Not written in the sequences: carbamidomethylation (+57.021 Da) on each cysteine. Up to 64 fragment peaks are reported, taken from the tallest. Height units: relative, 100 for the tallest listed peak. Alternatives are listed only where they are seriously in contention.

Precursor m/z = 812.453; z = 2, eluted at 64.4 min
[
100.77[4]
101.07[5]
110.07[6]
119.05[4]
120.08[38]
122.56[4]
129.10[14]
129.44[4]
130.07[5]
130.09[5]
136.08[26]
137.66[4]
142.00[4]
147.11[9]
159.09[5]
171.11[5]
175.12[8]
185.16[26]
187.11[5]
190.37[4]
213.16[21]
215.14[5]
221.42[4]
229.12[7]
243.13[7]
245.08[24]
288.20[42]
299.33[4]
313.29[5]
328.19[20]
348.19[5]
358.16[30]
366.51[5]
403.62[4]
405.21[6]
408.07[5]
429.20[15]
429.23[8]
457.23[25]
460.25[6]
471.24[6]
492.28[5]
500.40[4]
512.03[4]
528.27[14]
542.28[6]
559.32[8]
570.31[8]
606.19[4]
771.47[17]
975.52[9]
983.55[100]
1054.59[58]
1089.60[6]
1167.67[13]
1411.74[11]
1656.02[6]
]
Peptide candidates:
1. VLDEIAPDLVVGDLR, 99%
Modified residues: none
Chemical formula: C72H122N18O24
Calculated monoisotopic mass: 1622.8879 Da
Matched intensity: 66%
Protein match: PGL/p-HBAD biosynthesis rhamnosyltransferase (Rv2962c, P9WN09)
Protein's organism: Mycobacterium tuberculosis
Order not shown by the fragments: V1-L2, P7-D8, L9-V10, G12-D13
Fragment matches: 175.12 y1, 288.20 y2, 460.25 y4, 559.32 y5, 771.47 y7, 983.55 y9, 492.28 y9 2+, 1054.59 y10, 1167.67 y11, 1411.74 y13, 213.16 b2, 328.19 b3, 457.23 b4, 570.31 b5, 185.16 a2, 429.23 a4, 215.14 int EI-CO, 229.12 int LD, 243.13 int EI, 245.08 int DE, 358.16 int LDE, 429.20 int DEIA, 471.24 int LDEI

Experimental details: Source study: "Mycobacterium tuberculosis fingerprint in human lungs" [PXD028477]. Species in the dataset: Homo sapiens and Mycobacterium tuberculosis H37Rv. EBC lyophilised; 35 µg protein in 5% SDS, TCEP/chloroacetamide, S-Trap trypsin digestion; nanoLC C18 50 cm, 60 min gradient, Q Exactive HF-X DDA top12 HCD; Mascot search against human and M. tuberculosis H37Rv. The sample: material: exhaled breath condensate; extract: total protein, trypsin digest. Proteins were digested with trypsin. The peptides were measured on Q Exactive HF-X.